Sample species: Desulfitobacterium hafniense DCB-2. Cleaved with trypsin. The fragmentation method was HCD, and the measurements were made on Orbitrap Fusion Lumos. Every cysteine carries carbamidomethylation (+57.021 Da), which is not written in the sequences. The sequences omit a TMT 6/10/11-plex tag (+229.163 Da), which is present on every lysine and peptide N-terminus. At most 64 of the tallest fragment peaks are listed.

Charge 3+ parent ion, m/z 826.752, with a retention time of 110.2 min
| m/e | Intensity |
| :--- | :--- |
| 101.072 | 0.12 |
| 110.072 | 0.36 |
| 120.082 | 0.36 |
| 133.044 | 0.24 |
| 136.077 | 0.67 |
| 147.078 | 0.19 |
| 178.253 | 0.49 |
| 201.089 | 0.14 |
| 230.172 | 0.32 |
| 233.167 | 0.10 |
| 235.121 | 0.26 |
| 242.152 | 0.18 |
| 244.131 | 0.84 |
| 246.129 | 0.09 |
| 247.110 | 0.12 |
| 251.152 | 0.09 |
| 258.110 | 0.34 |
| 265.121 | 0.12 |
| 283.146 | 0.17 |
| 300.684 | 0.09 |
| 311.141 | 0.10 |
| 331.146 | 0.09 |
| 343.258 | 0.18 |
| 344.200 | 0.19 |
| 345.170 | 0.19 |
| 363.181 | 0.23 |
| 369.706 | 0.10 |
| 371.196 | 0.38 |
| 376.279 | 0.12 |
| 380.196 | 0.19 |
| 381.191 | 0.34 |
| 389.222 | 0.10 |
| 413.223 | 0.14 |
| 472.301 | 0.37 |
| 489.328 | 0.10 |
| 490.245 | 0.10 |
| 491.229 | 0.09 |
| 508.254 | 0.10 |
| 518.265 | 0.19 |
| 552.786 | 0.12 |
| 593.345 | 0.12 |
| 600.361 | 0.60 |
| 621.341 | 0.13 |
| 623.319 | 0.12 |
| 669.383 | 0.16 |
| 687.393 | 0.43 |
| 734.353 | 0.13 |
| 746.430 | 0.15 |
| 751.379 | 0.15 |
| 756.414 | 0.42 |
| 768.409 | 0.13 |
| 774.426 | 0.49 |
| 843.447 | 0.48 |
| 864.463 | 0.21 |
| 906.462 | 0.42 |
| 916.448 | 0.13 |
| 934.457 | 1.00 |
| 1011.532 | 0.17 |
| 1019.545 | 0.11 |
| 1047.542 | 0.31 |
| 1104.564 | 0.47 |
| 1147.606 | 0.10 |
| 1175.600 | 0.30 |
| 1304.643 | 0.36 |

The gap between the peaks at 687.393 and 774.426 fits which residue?
The interval measures 87.033 and matches serine (S), residue mass 87.032.

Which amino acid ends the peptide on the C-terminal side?
Glutamine, Q.

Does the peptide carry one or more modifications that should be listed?
No, none.

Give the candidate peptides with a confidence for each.
LEQSSCLGAEYFIQEIHPQ (prob. 0.99)

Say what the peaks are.
147.08  y1
244.13  y2
381.19  y3
623.32  y5
751.38  y6
864.46  y7
1011.53  y8
343.26  b1
472.30  b2
600.36  b3
687.39  b4
774.43  b5
934.46  b6
1047.54  b7
1104.56  b8
1175.60  b9
1304.64  b10
363.18  y3-18
734.35  y6-17
669.38  b4-18
756.41  b5-18
916.45  b6-18
746.43  a5
906.46  a6
1019.55  a7
1147.61  a9
201.09  int(AE)
235.12  int(HP)
242.15  int(IQ)
251.15  int(IH)
258.11  int(EQ)
283.15  int(YF-28)
311.14  int(YF)
331.15  int(CLG)
371.20  int(IQE)
380.20  int(EIH)
389.22  int(FIQ)
508.25  int(QEIH)
518.27  int(FIQE)
101.07  immonium Q
110.07  immonium H
120.08  immonium F
133.04  immonium C(cam)
136.08  immonium Y
230.17  intact tag